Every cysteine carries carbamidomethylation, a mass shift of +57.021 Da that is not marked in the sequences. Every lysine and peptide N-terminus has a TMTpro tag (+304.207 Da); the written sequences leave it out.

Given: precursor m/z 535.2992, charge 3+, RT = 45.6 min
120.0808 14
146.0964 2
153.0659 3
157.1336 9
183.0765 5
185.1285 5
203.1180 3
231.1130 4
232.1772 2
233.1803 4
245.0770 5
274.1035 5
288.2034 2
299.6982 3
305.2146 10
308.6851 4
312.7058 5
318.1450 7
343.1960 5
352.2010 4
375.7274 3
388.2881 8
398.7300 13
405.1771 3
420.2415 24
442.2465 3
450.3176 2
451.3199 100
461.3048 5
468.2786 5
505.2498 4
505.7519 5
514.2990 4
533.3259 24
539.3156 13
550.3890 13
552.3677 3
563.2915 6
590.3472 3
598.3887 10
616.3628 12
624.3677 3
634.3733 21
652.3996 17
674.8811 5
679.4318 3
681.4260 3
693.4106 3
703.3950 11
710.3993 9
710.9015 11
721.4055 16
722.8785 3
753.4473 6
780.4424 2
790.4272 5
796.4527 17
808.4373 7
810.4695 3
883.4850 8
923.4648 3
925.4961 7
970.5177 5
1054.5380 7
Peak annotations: 451.3199 y1 +K, 598.3887 y2 +F, 299.6982 y2^2+, 681.4260 y3 +T[Dehydrated], 796.4527 y4 +D, 398.7300 y4^2+, 883.4850 y5 +S, 442.2465 y5^2+, 970.5177 y6 +S, 420.2415 b1 +D, 533.3259 b2 +L, 634.3733 b3 +T, 721.4055 b4 +S, 808.4373 b5 +S, 923.4648 b6 +D, 1054.5380 y7-17, 616.3628 b3-18, 703.3950 b4-18, 790.4272 b5-18, 693.4106 a4, 780.4424 a5, 203.1180 int(T[Dehydrated]F-28), 231.1130 int(T[Dehydrated]F), 120.0808 imm. F, 305.2146 cleaved tag
Top candidate: DLTSSDT[Dehydrated]FK (0.85)
Precursor error: +0.5 ppm
Share of listed intensity explained: 61%
Cleavages seen: 8 of 8
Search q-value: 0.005
Neutral mass: 1602.876 Da
Stretches of unproven order: none

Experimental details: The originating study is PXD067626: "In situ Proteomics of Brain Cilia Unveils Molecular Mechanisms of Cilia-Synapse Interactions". The sample originates from Mus musculus. The sample: extract: streptavidin-enriched biotinylated proteins; fraction: fraction 5. For digestion, trypsin was used. The technique used to fragment the peptides was HCD.